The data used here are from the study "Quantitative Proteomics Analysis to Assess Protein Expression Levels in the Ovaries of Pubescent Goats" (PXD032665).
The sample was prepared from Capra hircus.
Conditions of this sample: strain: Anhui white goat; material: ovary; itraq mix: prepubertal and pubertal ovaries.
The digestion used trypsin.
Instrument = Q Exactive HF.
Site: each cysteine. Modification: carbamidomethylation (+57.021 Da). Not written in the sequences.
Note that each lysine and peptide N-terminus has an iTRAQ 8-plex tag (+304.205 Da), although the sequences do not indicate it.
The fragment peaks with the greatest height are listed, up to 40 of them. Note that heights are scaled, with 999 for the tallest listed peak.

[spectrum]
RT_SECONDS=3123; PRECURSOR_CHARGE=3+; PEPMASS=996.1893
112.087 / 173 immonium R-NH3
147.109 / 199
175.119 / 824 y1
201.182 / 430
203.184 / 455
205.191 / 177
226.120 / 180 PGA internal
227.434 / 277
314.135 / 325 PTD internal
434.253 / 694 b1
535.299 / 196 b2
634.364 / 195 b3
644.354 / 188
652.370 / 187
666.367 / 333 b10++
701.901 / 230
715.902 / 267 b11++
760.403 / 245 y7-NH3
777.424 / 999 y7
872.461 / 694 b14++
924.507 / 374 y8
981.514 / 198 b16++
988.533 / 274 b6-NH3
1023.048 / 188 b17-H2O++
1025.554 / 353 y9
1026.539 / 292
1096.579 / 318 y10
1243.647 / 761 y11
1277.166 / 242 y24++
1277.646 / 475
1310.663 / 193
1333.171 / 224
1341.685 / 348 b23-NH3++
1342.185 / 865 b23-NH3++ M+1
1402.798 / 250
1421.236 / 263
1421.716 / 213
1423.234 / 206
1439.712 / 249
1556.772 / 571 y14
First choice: ETVSQRPGATVPTDFATFPSSAFLR, very likely, 90%
Elemental formula: C127[13C]7H208N35[15N]O41
Calculated mass: 2985.5503 Da
Bond coverage: 11 of 24
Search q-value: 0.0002
From protein: Dynactin subunit 1 (DCTN1, A0A8C2REF9)
Measured neutral mass: 2985.546 Da
Residues whose order the peaks leave open: S4-T10, P12-D14, P19-L24